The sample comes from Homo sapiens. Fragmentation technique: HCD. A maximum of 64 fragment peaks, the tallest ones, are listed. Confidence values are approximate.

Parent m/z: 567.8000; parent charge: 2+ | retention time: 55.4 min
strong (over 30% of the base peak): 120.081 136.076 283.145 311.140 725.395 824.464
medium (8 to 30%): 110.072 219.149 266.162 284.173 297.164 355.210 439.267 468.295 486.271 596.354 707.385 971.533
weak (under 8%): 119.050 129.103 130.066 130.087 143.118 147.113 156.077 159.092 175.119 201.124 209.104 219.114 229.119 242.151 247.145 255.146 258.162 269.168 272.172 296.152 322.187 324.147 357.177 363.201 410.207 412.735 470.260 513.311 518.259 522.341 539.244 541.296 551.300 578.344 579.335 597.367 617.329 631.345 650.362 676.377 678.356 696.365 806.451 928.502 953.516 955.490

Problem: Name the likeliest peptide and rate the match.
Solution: YFVEQLAHK (0.99)

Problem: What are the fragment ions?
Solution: 147.113 y1 +K, 284.173 y2 +H, 355.210 y3 +A, 468.295 y4 +L, 596.354 y5 +Q, 725.395 y6 +E, 363.201 y6^2+, 824.464 y7 +V, 412.735 y7^2+, 971.533 y8 +F, 486.271 y8^2+, 311.140 b2 +YF, 410.207 b3 +V, 129.103 y1-H2O, 130.087 y1-NH3, 266.162 y2-H2O, 707.385 y6-H2O, 806.451 y7-H2O, 953.516 y8-H2O, 283.145 a2, 201.124 internal-VE-CO, 209.104 internal-AH, 219.149 internal-FV-CO, 229.119 internal-VE, 242.151 internal-QL, 247.145 internal-FV, 322.187 internal-LAH, 357.177 internal-VEQ, 470.260 internal-VEQL, 110.072 immonium H, 120.081 immonium F, 136.076 immonium Y